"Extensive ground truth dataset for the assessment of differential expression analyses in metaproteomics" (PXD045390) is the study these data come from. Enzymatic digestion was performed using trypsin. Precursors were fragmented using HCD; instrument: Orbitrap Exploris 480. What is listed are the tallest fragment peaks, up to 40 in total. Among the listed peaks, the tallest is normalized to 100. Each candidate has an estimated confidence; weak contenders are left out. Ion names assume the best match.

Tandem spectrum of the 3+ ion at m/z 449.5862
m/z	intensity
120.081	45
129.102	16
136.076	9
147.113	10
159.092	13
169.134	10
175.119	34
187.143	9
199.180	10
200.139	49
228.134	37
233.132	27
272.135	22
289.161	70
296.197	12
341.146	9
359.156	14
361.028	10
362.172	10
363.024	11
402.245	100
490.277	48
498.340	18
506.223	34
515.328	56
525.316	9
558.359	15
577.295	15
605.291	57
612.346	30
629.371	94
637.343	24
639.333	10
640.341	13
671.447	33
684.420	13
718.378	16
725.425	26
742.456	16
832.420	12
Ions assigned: 120.08 is F immonium; 175.12 is y1; 200.14 is internal LN-CO; 228.13 is internal LN; 272.14 is y2-NH3; 289.16 is y2; 341.15 is b3-H2O; 359.16 is b3; 362.17 is internal DFV; 402.25 is y3; 506.22 is b4; 515.33 is y4; 577.30 is a5; 605.29 is b5; 612.35 is y5-NH3; 629.37 is y5; 718.38 is b6; 725.43 is y6-NH3; 742.46 is y6; 832.42 is b7
Best hit: DKDFVLNLINR (confidence 0.99)
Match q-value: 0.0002
Neutral mass: 1345.737 Da
Order taken from the database: D1-D3